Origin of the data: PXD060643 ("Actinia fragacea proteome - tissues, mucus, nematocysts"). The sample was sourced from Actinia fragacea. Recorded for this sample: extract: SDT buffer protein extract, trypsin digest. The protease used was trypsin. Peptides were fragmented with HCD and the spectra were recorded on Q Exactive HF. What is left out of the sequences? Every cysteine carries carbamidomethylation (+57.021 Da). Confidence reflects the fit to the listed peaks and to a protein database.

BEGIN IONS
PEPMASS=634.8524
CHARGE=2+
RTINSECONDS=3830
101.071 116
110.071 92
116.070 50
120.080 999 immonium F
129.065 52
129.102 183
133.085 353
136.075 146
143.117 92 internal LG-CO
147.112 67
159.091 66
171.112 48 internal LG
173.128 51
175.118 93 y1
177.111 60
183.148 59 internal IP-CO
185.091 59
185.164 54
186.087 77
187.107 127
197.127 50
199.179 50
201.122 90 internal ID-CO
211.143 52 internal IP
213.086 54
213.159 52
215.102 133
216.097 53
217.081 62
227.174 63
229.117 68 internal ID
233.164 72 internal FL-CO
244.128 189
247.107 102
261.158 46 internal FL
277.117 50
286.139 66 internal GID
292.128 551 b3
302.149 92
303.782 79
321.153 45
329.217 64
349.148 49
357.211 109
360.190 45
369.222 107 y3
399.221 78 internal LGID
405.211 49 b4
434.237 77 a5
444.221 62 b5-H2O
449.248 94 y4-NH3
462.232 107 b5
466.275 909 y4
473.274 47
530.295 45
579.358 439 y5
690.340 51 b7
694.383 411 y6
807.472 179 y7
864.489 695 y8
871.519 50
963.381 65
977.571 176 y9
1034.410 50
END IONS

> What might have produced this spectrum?
SGFLGIDIPPPR (high, 99%)